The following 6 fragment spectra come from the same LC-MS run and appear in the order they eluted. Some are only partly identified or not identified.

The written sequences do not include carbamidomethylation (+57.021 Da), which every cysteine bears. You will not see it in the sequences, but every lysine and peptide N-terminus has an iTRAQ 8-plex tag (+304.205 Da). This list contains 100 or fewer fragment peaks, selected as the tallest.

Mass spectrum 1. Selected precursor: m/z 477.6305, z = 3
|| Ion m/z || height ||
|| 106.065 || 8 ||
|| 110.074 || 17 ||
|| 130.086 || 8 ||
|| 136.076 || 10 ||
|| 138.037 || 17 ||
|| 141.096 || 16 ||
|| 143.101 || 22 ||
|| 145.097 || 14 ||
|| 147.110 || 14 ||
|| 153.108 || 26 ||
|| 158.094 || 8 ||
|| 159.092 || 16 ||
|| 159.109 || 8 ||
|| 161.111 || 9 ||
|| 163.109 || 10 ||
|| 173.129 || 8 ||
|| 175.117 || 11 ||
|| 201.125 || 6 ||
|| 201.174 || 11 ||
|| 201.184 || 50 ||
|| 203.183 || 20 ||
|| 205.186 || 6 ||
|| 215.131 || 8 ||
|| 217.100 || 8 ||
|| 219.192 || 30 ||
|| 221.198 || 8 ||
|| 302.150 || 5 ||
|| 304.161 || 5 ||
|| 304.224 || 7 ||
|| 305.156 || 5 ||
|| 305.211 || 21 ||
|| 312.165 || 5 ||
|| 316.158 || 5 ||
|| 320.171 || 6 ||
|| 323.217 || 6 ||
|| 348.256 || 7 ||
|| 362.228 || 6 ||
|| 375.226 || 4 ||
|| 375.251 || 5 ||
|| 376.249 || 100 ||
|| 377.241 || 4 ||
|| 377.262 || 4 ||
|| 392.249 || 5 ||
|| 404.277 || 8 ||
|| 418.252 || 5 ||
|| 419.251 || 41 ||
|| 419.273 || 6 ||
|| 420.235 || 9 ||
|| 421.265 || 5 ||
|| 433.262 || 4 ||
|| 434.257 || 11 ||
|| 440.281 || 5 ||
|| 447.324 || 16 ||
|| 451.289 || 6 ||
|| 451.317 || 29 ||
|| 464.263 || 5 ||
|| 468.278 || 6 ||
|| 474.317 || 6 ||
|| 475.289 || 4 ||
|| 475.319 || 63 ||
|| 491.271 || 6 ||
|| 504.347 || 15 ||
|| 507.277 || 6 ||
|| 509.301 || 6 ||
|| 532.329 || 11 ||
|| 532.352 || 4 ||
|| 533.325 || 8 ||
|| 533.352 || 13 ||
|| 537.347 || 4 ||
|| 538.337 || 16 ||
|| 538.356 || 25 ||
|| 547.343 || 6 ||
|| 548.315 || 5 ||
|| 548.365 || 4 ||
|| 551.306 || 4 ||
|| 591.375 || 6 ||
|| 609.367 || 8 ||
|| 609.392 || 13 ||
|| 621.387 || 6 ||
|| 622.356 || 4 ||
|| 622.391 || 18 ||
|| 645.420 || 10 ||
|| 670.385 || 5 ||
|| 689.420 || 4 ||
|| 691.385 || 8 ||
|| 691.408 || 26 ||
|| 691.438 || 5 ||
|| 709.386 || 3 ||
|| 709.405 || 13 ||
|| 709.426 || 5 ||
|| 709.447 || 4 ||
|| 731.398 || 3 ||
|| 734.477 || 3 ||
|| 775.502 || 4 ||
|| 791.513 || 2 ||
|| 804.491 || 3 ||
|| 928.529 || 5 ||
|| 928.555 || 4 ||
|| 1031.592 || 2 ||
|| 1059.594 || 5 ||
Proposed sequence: AVFSLASK
Probability correct: 95%
Formula: C52[13C]14H111N15[15N]2O17 | Calculated mass: 1429.8754 Da | Bond coverage: 7 of 7 | Order not shown by the fragments: none
Ion assignments: 376.249 b1, 475.319 b2, 451.317 y1, 691.408 b4-H2O, 538.356 y2, 622.391 b3, 447.324 a2, 609.392 y3, 348.256 a1, 591.375 y3-H2O, 709.426 b4, 804.491 b5-H2O, 791.513 y5-H2O

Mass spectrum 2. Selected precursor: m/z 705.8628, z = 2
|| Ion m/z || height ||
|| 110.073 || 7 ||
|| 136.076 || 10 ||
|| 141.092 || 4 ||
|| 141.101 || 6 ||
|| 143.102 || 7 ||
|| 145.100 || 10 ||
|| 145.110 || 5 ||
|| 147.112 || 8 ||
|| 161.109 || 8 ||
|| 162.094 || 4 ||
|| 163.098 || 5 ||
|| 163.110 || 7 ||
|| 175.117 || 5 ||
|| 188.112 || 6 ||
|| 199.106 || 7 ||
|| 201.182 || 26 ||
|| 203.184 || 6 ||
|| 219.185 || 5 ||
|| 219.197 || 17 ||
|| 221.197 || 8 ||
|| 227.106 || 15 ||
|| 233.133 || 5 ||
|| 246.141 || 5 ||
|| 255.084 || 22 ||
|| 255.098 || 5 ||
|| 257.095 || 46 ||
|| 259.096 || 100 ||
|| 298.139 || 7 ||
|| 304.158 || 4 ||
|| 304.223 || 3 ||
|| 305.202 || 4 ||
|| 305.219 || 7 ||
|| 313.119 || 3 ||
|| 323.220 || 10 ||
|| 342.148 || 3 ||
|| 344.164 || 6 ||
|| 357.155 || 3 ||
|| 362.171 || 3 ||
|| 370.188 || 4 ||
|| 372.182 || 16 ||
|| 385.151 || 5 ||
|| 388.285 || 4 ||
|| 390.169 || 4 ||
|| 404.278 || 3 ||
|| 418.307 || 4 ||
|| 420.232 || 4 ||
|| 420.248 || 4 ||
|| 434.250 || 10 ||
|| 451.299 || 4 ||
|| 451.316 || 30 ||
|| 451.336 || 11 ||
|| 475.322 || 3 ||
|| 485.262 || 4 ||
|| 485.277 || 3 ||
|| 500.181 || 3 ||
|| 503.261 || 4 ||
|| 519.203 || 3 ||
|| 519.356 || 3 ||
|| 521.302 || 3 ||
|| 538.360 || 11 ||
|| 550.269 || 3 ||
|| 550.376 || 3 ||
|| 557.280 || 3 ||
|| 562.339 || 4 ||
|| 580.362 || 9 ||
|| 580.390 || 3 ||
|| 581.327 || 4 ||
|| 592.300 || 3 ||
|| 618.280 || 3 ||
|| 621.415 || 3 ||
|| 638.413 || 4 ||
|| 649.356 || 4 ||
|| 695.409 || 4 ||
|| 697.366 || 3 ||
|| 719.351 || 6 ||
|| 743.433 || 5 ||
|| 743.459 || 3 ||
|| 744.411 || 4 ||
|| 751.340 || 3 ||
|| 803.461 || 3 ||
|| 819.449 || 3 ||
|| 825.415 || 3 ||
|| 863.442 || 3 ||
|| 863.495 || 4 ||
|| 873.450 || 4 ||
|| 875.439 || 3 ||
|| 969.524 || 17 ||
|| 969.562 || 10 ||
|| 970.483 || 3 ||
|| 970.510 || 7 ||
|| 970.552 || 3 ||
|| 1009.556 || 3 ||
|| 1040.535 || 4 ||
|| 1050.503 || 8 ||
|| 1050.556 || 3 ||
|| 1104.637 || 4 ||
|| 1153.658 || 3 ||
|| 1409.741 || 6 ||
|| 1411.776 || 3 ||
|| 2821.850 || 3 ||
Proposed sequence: unidentified

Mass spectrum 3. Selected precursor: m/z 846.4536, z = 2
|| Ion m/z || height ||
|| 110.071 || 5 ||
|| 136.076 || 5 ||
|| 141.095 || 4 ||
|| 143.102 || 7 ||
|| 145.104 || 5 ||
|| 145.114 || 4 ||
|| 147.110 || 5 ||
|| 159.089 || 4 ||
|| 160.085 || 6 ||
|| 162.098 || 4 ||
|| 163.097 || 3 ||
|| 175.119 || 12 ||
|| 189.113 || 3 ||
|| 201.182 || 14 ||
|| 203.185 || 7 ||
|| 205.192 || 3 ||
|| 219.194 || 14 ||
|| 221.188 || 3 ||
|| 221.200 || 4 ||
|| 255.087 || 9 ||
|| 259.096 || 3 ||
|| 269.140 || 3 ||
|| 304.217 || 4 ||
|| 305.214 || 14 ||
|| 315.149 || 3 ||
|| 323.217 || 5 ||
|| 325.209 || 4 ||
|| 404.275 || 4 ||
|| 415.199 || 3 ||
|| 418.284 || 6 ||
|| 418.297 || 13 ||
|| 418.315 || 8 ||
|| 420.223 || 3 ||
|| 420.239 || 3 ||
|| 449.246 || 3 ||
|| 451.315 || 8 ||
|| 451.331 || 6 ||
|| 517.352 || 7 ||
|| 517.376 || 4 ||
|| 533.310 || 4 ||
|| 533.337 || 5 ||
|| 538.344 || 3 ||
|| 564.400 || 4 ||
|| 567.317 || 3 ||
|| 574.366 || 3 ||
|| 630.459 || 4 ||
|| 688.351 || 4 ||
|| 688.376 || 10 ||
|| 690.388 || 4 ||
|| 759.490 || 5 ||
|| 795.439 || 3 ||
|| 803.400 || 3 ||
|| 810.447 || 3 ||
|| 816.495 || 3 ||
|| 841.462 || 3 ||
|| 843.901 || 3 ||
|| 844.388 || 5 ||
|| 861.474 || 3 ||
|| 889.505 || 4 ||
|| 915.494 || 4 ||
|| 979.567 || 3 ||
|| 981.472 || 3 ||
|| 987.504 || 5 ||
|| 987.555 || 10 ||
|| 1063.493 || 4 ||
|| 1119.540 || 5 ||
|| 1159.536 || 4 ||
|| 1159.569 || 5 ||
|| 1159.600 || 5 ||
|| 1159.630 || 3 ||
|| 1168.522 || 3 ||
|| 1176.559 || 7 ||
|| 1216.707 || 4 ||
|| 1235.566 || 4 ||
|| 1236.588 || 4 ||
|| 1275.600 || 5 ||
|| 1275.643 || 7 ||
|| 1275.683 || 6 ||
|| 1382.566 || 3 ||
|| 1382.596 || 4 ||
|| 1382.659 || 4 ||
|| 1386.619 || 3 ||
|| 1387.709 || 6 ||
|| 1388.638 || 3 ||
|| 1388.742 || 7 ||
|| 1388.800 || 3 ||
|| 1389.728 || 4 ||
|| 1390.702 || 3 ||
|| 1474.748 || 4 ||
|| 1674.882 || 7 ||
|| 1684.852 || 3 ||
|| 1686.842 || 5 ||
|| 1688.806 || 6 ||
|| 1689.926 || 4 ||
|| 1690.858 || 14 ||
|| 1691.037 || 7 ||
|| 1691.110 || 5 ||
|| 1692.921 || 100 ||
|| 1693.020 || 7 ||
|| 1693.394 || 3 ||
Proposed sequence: none found

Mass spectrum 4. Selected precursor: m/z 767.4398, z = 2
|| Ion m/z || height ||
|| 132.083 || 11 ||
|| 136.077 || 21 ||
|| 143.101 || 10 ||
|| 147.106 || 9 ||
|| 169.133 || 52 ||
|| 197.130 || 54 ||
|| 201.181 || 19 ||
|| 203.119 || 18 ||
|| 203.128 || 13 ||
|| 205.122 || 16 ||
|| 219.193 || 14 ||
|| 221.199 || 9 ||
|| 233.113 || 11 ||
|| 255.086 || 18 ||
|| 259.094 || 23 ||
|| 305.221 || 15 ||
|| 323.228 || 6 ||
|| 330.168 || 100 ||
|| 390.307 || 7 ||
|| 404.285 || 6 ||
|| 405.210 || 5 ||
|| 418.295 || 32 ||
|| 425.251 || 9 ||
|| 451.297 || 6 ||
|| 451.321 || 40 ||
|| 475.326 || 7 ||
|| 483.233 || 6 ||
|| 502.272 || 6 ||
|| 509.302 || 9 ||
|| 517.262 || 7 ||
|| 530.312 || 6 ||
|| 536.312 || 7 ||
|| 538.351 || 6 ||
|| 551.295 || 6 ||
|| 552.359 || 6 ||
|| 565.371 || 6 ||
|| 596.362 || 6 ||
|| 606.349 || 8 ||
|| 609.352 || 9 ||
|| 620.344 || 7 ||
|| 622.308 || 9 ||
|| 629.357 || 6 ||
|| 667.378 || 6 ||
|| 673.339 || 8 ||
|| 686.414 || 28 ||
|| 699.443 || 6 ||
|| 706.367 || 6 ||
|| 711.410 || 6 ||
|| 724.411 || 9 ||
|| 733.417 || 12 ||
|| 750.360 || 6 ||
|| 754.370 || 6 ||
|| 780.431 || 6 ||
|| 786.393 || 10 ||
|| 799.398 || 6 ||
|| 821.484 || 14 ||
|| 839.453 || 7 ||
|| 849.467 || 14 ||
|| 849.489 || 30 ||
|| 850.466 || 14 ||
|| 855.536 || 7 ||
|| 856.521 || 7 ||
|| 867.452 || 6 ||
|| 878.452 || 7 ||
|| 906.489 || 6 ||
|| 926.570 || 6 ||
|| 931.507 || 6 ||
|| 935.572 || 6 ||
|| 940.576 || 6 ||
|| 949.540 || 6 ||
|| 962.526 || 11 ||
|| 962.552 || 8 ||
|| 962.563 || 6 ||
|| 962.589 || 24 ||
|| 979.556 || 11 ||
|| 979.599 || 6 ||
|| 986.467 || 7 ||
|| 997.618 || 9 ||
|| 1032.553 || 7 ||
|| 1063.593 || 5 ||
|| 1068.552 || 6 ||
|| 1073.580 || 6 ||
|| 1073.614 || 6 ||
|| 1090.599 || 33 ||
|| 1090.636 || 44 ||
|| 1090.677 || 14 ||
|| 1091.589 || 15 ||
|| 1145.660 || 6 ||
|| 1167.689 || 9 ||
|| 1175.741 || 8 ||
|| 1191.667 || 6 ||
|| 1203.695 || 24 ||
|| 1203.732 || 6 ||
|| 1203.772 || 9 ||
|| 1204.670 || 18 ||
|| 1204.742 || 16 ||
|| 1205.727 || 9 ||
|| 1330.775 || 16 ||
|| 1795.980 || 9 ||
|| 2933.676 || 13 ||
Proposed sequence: unassigned

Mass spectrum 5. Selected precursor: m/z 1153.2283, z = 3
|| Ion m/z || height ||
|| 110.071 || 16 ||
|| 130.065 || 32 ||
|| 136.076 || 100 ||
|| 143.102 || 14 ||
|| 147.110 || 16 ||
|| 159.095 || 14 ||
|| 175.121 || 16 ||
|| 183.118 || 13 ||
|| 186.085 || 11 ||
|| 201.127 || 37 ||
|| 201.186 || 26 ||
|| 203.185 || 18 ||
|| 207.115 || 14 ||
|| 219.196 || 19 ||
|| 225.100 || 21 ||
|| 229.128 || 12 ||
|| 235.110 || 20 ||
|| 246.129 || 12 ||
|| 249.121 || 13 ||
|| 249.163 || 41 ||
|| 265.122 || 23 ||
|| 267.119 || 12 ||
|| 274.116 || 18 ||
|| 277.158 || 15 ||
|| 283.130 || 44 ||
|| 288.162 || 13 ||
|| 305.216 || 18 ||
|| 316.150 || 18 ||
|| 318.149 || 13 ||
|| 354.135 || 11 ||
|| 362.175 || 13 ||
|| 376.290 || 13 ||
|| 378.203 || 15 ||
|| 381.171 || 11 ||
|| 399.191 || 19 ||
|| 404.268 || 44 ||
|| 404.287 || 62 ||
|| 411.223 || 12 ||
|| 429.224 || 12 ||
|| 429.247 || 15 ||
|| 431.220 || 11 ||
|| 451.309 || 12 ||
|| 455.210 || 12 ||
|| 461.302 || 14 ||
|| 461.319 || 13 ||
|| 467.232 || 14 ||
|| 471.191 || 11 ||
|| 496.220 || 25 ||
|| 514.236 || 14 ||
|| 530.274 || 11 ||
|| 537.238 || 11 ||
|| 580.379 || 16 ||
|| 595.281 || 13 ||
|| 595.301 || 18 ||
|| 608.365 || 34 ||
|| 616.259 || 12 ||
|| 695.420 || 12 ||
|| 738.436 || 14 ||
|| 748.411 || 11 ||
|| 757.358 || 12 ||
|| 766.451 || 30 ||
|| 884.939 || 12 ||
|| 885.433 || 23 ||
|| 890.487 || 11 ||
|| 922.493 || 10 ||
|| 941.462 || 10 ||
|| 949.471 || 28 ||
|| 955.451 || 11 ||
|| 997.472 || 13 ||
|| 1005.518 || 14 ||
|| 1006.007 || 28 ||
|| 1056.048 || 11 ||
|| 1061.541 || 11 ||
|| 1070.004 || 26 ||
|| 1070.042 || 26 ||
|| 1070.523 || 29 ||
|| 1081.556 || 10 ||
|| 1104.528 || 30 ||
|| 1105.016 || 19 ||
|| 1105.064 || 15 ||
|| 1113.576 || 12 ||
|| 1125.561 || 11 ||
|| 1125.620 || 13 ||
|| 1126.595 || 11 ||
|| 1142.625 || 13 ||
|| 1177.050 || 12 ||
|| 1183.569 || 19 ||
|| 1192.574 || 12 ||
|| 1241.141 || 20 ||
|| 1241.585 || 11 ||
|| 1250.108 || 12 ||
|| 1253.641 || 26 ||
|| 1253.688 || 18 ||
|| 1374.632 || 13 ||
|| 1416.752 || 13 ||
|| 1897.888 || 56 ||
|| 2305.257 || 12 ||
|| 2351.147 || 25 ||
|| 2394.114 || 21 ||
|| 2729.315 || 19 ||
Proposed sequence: unassigned

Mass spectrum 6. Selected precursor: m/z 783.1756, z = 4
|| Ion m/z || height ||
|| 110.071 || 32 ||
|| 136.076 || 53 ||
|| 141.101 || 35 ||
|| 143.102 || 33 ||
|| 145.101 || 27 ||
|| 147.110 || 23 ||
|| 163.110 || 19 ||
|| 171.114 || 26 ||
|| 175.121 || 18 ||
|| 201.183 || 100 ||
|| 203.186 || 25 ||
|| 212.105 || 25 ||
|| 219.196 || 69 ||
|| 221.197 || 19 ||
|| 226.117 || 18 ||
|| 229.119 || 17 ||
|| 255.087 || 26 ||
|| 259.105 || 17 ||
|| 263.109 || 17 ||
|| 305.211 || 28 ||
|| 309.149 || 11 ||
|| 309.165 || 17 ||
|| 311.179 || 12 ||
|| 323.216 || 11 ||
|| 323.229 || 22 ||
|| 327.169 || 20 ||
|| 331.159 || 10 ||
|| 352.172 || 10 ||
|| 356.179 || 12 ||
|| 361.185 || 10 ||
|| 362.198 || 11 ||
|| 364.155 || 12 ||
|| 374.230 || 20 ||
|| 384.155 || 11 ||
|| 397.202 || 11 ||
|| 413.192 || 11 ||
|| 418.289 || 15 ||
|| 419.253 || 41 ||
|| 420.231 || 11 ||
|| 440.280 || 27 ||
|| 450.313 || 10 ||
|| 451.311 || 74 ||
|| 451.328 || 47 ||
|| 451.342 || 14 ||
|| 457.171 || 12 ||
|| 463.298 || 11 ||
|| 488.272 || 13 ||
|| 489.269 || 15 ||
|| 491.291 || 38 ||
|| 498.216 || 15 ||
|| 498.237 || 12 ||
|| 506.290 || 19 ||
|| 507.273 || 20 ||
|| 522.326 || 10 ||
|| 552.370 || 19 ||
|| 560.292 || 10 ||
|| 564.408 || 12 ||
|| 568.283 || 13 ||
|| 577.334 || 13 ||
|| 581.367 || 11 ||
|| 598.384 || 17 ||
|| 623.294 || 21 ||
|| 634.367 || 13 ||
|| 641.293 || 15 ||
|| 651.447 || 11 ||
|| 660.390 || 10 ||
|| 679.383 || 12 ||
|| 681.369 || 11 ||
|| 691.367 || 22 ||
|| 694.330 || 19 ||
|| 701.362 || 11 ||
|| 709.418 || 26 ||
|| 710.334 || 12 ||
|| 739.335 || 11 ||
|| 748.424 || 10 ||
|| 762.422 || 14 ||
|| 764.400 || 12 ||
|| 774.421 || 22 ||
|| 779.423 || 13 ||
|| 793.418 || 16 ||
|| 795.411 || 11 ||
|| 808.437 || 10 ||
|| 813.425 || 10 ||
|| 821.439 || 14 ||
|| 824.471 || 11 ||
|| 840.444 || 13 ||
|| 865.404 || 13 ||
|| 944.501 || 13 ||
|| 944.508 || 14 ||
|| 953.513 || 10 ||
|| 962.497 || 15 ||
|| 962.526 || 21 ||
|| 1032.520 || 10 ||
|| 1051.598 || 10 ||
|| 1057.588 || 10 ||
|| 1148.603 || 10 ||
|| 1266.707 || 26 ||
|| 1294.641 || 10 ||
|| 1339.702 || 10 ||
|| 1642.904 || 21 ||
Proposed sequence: no reliable match

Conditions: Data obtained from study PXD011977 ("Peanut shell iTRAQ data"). Taxonomy: Arachis hypogaea. The sample: run type: fraction series; material: shell; extract: high-pH reversed-phase peptide fraction; itraq channels: mixed treatment conditions. Protein digestion was performed with trypsin. Instrument of acquisition: TripleTOF 5600.